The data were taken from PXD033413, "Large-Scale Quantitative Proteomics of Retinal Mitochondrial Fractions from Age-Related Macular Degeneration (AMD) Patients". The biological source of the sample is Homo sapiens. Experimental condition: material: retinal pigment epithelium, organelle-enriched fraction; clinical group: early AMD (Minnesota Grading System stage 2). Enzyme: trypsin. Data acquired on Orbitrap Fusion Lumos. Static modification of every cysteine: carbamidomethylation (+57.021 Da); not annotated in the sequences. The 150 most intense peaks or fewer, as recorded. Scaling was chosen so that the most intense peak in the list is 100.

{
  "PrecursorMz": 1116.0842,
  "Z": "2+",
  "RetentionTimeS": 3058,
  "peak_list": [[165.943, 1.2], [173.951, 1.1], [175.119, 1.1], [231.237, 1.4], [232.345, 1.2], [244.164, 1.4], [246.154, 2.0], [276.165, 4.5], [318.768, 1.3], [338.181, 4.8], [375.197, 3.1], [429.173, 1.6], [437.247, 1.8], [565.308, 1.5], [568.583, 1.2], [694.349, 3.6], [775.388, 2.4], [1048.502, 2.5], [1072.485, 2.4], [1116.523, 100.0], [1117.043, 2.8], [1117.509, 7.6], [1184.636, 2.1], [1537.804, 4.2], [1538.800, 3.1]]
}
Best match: SIHVQEPQEPSLQDASLKPK
Confidence: strong
Molecular formula: C97H159N27O33 | Calculated monoisotopic mass: 2230.1594 Da | Precursor error: -2.5 ppm | Explained intensity: 14% | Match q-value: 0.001 | From protein: Bridge-like lipid transfer protein family member 1 (BLTP1, Q2LD37) | Location: 4821-4840 | Protein's organism: Homo sapiens | Residues whose order the peaks leave open: S1-H3, P7-E9, P10-K18, P19-K20
Matched peaks: 338.181 (b3), 1537.804 (y14), 694.349 (b6), 1538.800 (y14 13C), 1048.502 (b9), 437.247 (b4), 565.308 (b5), 244.164 (y2)